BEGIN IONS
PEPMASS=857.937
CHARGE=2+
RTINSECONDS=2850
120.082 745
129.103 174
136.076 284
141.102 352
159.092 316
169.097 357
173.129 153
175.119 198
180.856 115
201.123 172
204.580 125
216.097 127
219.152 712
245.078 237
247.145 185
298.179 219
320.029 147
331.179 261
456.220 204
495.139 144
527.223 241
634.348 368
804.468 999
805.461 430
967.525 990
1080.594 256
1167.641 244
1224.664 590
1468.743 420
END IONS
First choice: FVDEGSLYGLSIATSR
Confidence: 0.99
PTMs: none; Theoretical neutral mass: 1713.8574 Da; Share of listed intensity explained: 67%; Bonds covered: 8 of 15; Observed mass: 1713.859 Da; Order not fixed by the main ion series: F1-V2, D3-E4, G9-L10, S11-S15
Fragment ions: 120.082 [immonium F] | 136.076 [immonium Y] | 173.129 [internal SL-CO] | 175.119 [y1] | 201.123 [internal SL] | 219.152 [a2] | 245.078 [internal DE] | 247.145 [b2] | 634.348 [y6] | 804.468 [y8] | 967.525 [y9] | 1080.594 [y10] | 1167.641 [y11] | 1224.664 [y12] | 1468.743 [y14]

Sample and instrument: Enzymatic digestion was performed using trypsin. Instrument: Orbitrap Fusion Lumos, HCD.